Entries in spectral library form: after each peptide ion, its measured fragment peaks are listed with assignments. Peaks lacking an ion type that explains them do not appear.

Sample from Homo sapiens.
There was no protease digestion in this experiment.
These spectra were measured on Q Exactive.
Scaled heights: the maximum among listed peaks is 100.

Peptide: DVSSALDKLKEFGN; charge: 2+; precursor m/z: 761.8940
120.081[92](imm(F)) 133.061[21](y1) 187.107[100](a2) 215.102[46](b2) 284.121[10](b3-H2O) 337.151[10](y3)
371.155[13](b4-H2O) 442.193[18](b5-H2O) 594.286[23](y5) 707.370[13](y6) 818.441[13](y7-NH3) 835.473[22](y7)
933.467[14](y8-NH3) 950.497[28](y8) 1063.582[21](y9) 1221.647[16](y11) 1291.645[16](y12-NH3) 1308.684[34](y12)
1522.775[32](precursor)
Match probability: 99%

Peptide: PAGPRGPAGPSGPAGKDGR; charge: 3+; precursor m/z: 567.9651
127.087[15](internal GP-CO) 141.102[19](a2) 155.082[18](internal GP) 169.097[14](b2) 186.124[12](internal GK) 226.119[11](b3)
232.141[58](y2) 347.168[38](y3) 532.286[36](y5) 536.295[11](b6) 603.322[31](y6) 676.391[19](a8)
700.376[70](y7) 704.386[14](b8) 733.415[13](a9) 757.397[59](y8) 761.406[100](b9) 844.429[41](y9)
917.498[17](a11) 941.478[22](y10) 945.491[21](b11) 974.520[17](a12) 998.506[14](y11) 1002.513[52](b12)
1476.759[9](y16) 1516.771[14](y17-NH3) 1533.791[52](y17) 1586.816[8](y18-H2O) 1604.827[71](y18)
Match probability: 99%